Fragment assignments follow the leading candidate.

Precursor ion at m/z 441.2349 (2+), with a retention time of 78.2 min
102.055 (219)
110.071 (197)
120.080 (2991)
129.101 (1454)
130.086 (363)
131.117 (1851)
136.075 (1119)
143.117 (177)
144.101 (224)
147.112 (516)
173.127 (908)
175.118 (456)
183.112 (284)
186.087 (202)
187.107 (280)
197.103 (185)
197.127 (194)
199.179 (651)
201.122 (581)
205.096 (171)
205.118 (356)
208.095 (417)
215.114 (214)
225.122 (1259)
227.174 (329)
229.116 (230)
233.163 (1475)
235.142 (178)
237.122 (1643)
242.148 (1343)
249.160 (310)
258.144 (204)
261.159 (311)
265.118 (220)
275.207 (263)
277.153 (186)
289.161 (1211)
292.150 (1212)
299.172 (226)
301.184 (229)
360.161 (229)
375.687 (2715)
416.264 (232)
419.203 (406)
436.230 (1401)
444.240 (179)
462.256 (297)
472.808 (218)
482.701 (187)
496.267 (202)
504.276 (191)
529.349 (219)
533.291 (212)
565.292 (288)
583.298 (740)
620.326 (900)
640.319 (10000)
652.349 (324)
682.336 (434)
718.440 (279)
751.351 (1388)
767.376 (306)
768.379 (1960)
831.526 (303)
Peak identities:
| m/z | ion |
|---|---|
| 289.161 | y3 |
| 436.230 | y4 |
| 583.298 | y5 |
| 292.150 | y5(2+) |
| 640.319 | y6 |
| 768.379 | y7 |
| 242.148 | b2 |
| 299.172 | b3 |
| 215.114 | y2-NH3 |
| 419.203 | y4-NH3 |
| 751.351 | y7-NH3 |
| 225.122 | b2-NH3 |
| 186.087 | internal QG |
| 205.096 | internal GF |
| 120.080 | immonium F |
Putative peptide: IQGFFGRG
Assignment confidence: 99%
Modifications: none
Chemical formula: C41H60N12O10
Error: -0.3 ppm
Share of listed intensity explained: 51%
Bond coverage: 5 of 7
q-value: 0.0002
Protein: Chorismate synthase (aroC, A0AA41KBN9)
Protein positions: 388-395
Taxon: Enterocloster citroniae
Neutral mass: 880.455 Da
Residues the ladder does not order: G6-G8

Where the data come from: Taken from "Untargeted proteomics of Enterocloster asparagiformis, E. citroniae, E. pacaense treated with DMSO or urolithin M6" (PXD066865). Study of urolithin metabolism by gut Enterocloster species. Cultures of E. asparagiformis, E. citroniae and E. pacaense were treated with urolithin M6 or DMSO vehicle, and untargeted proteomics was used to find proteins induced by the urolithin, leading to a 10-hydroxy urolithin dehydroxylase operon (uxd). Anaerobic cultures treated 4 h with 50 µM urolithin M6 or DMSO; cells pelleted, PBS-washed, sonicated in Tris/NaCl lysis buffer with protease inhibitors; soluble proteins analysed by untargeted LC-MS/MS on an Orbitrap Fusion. The sample: material: cell lysate; treatment: vehicle (DMSO); time: 4 h. Cleaved with trypsin. Measurements were performed with Orbitrap Fusion as the instrument.